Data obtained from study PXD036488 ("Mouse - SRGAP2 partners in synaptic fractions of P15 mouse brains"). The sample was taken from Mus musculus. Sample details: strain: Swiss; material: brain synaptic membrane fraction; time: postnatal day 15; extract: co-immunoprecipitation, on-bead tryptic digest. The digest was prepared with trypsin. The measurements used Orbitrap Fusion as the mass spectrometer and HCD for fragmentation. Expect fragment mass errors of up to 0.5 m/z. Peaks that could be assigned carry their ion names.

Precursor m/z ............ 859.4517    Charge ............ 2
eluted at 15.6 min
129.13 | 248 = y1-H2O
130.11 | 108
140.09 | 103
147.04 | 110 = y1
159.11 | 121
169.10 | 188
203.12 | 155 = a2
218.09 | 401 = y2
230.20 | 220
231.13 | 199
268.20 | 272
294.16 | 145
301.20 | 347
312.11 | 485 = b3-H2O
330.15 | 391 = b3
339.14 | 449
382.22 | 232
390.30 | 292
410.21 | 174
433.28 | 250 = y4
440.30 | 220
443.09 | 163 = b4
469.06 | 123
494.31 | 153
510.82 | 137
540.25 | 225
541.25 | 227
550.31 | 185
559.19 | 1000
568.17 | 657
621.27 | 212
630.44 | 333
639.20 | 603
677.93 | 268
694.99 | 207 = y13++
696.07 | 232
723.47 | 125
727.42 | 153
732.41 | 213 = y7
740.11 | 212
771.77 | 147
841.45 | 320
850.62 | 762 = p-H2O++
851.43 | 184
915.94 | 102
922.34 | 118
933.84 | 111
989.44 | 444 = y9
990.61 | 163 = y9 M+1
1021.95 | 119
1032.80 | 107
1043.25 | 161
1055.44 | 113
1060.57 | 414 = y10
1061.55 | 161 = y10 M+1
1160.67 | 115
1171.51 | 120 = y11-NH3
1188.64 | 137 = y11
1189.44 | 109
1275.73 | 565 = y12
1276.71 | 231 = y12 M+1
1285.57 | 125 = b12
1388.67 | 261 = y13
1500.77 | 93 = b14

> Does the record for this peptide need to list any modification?
Modifications to report: none.

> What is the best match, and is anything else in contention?
ETVLSQAKEGELSQAK
Assignment confidence: high

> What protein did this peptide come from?
A-kinase anchor protein 5 (Akap5, D3YVF0), residues 361 to 376.